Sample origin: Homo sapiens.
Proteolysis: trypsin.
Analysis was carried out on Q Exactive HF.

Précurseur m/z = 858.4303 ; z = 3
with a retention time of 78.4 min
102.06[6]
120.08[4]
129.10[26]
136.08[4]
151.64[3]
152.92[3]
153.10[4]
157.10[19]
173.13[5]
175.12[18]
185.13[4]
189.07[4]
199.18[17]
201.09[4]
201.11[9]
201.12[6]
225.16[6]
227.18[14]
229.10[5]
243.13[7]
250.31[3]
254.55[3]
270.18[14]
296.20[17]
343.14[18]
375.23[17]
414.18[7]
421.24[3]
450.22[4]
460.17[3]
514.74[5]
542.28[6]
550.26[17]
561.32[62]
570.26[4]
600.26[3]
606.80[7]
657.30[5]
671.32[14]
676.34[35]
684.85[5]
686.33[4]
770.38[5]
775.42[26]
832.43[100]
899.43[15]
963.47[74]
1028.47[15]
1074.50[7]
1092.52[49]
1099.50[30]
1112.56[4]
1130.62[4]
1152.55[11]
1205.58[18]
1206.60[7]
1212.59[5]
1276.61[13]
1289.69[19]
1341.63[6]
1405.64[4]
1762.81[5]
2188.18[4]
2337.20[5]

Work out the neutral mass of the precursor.
2572.269 Da. Working: subtract the proton mass 1.00728 from the m/z, then multiply by 3.

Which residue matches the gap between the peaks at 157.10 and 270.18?
That is a gap of 113.08, so it matches leucine or isoleucine (L/I) (residue mass 113.08).

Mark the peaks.
175.12  y1
375.23  y3
561.32  y4
676.34  y5
775.42  y6
832.43  y7
963.47  y8
1092.52  y9
1205.58  y10
1276.61  y11
1762.81  y15
1152.55  y20(2+)
157.10  b2
270.18  b3
684.85  b13(2+)
1074.50  y9-H2O
129.10  a2
173.13  SL-CO internal
185.13  AL internal
189.07  MG internal
201.09  EA internal
201.11  PM-CO internal
201.12  SL internal
229.10  PM internal
243.13  LE internal
343.14  PMN internal
414.18  PMNA internal
542.28  PMNAK internal
657.30  PMNAKD internal
102.06  E immonium

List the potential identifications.
GVIPMNAKDLEEALEMGVDWSLR (0.99)

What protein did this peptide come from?
RNA-splicing ligase RtcB homolog (RTCB, Q9Y3I0), residues 159 to 181.

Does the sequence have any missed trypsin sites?
The count is 1, after K8.